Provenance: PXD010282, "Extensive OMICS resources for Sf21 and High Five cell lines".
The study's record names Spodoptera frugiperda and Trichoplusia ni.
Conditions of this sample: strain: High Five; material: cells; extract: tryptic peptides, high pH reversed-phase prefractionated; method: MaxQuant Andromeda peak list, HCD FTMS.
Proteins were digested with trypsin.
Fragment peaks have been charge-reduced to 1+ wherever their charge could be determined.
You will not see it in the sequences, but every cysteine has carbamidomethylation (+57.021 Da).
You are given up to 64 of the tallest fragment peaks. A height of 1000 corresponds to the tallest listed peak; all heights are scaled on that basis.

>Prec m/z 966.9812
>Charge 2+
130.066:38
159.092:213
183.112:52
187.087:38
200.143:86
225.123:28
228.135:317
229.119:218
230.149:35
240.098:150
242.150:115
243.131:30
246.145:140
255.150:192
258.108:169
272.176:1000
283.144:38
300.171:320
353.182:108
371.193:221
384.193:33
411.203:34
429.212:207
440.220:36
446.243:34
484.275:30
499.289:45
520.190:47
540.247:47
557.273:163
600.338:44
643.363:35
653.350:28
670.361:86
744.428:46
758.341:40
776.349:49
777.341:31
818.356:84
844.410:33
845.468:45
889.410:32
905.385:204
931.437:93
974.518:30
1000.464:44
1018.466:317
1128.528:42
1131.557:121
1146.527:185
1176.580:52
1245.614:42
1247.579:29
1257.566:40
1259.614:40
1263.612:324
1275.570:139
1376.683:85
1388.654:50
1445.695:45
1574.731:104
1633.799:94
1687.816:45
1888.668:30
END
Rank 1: WIEQLSSDETKQEIQV
Match confidence: 0.99
Next best: nothing close
Chemical formula: C84H133N21O31; Calculated monoisotopic mass: 1931.9476 Da; Precursor error: +0.1 ppm; Bond coverage: 12 of 15; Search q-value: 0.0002; Protein match: Thioredoxin, mitochondrial (LOC113496825, A0A7E5VUG8); Taxon: Trichoplusia ni
Peak annotations: 272.176 a2 | 1263.612 y11 | 300.171 b2 | 228.135 y2-18 | 371.193 internal-IEQ | 229.119 y2-17 | 159.092 W immonium | 429.212 b3 | 258.108 internal-EQ | 557.273 b4 | 240.098 internal-EQ-18 | 246.145 y2 | 242.150 internal-QL | 353.182 internal-IEQ-18 | 1574.731 b13 | 1633.799 y14 | 670.361 b5 | 1376.683 y12 | 1176.580 y10 | 540.247 b4-17 | 744.428 y6 | 499.289 internal-KQEI | 845.468 y7 | 1445.695 b12 | 1687.816 b14 | 1245.614 y11-18 | 230.149 internal-TK | 411.203 b3-18 | 844.410 b7 | 484.275 internal-IEQL | 974.518 y8